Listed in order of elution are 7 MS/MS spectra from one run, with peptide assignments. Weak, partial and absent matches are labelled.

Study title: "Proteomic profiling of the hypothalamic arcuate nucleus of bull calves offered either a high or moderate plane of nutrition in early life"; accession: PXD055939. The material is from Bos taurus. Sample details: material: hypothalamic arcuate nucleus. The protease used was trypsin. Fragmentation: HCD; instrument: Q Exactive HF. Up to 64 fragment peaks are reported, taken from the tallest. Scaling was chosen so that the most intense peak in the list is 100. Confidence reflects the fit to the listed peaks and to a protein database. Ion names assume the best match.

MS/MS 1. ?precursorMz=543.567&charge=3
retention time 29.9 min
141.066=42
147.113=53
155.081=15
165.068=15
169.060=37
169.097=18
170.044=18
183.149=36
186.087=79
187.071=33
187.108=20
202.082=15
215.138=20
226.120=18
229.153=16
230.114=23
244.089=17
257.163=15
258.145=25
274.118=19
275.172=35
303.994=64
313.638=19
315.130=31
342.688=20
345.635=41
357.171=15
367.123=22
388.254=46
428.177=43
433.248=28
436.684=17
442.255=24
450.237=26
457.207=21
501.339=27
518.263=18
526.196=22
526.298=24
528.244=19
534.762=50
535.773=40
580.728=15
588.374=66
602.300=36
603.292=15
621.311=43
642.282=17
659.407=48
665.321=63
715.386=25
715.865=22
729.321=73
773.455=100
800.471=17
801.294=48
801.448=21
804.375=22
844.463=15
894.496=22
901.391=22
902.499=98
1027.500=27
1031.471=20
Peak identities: y1 +K = 147.113 | y3 +YM(ox) = 457.207 | y4 +A = 528.244 | y5 +N = 642.282 | y6 +S = 729.321 | b2 +SW = 274.118 | b4 +HD = 526.196 | b6 +M(ox)Q = 801.294 | y6-CH4SO = 665.321
Interpretation: SWHDM(ox)QVSNAYM(ox)K
ID confidence: strong, 90%
Likely also present: ANENASLLQK/2 at m/z 544.29, with b2 = 186.087 | b3 = 315.130 | y3 = 388.254 | y4 = 501.339 | y6 = 659.407

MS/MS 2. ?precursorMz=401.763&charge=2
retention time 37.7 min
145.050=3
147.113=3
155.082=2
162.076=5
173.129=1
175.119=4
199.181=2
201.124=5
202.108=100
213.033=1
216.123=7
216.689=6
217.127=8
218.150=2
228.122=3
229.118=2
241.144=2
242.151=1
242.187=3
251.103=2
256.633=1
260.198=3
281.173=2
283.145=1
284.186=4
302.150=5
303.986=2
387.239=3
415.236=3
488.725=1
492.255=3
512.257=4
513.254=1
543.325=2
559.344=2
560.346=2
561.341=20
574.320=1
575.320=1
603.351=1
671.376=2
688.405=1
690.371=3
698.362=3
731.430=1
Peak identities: y1 +K = 147.113 | y2 +L = 260.198 | y5 +PGF = 561.341 | y5++ = 281.173 | b2 +LK = 242.187 | b5 +PGF = 543.325
Interpretation: LKPGFLK
ID confidence: moderate, 75%
Other contenders: none of these, very weak, 25%

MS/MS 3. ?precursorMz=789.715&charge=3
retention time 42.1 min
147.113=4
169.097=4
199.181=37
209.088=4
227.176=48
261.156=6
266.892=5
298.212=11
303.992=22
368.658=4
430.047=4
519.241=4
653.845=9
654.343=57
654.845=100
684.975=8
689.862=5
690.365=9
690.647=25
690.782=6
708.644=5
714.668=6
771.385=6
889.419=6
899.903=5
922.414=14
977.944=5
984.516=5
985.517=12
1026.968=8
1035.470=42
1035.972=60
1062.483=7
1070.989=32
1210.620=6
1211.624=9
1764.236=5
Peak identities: y1 +K = 147.113 | y2 +N = 261.156 | y4 +EE = 519.241 | y7 +QEL = 889.419 | y15++ = 922.414 | y17++ +PE = 1035.470 | y17+++ = 690.647 | y18++ +A = 1070.989 | b2 +LL = 227.176 | b3 +A = 298.212 | y16-H2O++ = 977.944 | y17-NH3++ = 1026.968 | y18-NH3++ = 1062.483 | a2 = 199.181 | y17++ isotope = 1035.972
Interpretation: LLAPETETHQQETQELEENK
ID confidence: strong, 90%

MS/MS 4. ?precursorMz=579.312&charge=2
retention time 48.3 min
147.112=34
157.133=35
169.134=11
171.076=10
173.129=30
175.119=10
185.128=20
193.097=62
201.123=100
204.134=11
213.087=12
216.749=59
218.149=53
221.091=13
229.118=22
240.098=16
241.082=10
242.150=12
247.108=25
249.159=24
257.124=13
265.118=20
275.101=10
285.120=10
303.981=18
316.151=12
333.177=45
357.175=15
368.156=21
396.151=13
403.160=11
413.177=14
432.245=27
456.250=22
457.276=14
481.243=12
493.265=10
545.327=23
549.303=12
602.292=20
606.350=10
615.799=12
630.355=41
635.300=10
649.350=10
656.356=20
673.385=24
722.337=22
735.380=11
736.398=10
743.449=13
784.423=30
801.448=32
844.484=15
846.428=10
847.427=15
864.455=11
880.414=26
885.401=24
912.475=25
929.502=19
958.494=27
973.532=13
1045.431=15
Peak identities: y1 +K = 147.112 | y2 +A = 218.149 | y3 +D = 333.177 | y4 +V = 432.245 | y5 +L = 545.327 | y6 +Q = 673.385 | y7 +Q = 801.448 | y8 +Q = 929.502 | b2 +DL = 229.118 | b3 +Q = 357.175 | y3-NH3 = 316.151 | y6-NH3 = 656.356 | y7-NH3 = 784.423 | y8-NH3 = 912.475 | y8-H2O++ = 456.250 | a2 = 201.123
Interpretation: DLQQQLVDAK
ID confidence: very strong, 99%
Likely also present: IC(cam)YSPDFEK/2 at m/z 579.76, with y5 = 635.300 | y6 = 722.337 | y7 = 885.401 | y8 = 1045.431

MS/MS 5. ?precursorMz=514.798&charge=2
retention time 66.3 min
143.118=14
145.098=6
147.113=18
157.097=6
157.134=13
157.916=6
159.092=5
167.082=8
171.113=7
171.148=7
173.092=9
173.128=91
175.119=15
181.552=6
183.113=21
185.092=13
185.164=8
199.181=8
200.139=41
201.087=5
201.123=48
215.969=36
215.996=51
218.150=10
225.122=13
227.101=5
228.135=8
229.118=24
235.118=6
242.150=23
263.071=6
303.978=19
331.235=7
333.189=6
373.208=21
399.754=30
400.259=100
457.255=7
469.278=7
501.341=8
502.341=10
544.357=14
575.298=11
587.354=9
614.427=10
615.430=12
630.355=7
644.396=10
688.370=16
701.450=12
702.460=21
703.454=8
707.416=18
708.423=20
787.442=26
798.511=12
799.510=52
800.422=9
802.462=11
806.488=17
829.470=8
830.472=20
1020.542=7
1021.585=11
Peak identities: y1 +K = 147.113 | y2 +W = 333.189 | y5 +GAN = 575.298 | y6 +L = 688.370 | y7 +V = 787.442 | b2 +IQ = 242.150 | b2-NH3 = 225.122 | Imm-W = 159.092
Interpretation: IQVLGANWK
ID confidence: strong, 90%
Likely also present: IDPSLGIIAK/2 at m/z 513.81, with y2 = 218.150 | b2 = 229.118 | y3 = 331.235 | y5 = 501.341 | y7 = 701.450 | y8 = 798.511

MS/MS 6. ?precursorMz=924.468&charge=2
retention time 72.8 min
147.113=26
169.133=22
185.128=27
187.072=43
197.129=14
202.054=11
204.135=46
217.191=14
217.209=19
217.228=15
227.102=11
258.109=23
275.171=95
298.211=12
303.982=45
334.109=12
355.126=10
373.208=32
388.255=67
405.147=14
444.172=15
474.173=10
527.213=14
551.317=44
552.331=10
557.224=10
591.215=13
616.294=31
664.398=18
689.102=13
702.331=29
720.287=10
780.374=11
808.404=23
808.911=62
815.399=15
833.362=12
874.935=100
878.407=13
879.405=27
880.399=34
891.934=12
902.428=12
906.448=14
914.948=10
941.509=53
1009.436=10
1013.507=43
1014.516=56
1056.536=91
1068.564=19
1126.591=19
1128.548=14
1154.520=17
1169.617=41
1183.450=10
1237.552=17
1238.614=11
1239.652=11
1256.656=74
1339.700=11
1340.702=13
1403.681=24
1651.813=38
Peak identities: y1 +K = 147.113 | y5 = 616.294 | y9 = 1068.564 | y14 = 1651.813 | y15++ +P = 874.935 | b2 +VP = 197.129 | b7 = 780.374 | a2 = 169.133
Interpretation: VPPDIEEPLLEPENEK
ID confidence: strong, 90%
Likely also present: GEADAM(ox)SLDGGYLYIAGK/2 at m/z 923.93, with b2 = 187.072 | y2 = 204.135 | b3 = 258.109 | y3 = 275.171 | y4 = 388.255 | b5 = 444.172 | y5 = 551.317 | y9 = 941.509 | y10 = 1056.536 | y11 = 1169.617 | y12 = 1256.656

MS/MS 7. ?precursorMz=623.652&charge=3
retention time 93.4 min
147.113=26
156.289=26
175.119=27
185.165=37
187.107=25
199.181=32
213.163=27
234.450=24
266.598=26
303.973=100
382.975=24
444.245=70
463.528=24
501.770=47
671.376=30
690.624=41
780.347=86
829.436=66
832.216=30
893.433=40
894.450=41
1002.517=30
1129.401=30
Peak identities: y1 +K = 147.113 | y4 +PEA = 444.245 | y6 +NL = 671.376 | y8 +SA = 829.436 | b7 = 780.347 | b8 +I = 893.433
Interpretation: DDIHALDIFSANLPEAK
ID confidence: strong, 90%